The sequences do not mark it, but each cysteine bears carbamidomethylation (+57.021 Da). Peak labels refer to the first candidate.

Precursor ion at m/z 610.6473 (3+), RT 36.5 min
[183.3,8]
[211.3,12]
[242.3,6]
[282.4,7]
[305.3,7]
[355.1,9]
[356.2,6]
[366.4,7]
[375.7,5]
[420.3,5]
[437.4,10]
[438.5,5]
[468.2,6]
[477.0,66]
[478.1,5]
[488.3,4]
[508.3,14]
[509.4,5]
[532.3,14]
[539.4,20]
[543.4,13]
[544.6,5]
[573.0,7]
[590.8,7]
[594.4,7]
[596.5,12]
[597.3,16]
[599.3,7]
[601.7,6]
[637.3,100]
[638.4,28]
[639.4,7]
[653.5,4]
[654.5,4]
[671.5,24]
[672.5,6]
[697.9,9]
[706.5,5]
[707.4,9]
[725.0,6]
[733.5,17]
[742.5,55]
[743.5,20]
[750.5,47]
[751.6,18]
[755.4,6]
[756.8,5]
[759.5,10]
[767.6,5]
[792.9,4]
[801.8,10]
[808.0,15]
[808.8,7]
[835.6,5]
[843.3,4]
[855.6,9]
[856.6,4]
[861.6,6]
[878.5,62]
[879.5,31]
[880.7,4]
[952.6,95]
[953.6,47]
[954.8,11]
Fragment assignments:
- y5, 543.4
- y6, 671.5
- y7, 742.5
- y8, 855.6
- y9, 952.6
- y9++, 477.0
- y11++, 597.3
- y15++, 801.8
- b3, 366.4
- b4, 437.4
- b5, 508.3
- b6, 637.3
- b7, 750.5
- b8, 878.5
- b9++, 488.3
- b2-H2O, 211.3
- b4-NH3, 420.3
- b5 13C, 509.4
- y5 13C, 544.6
- b6 13C, 638.4
- y6 13C, 672.5
- y7 13C, 743.5
- b7 13C, 751.6
- b8 13C, 879.5
- y9 13C, 953.6
Best match: [Carbamyl]-GQHAAEIQPLAQSHATK (prob. 80%); or another sequence or form (prob. 20%)

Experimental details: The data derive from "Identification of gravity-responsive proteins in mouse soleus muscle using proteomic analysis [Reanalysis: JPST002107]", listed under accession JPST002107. Derived from Mus musculus. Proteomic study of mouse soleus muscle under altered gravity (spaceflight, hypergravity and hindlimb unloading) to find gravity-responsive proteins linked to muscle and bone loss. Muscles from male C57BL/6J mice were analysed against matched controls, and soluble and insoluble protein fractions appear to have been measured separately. Proteins were digested with trypsin. Instrument: LTQ Orbitrap Elite, CID. Fragment tolerance: 0.5 m/z.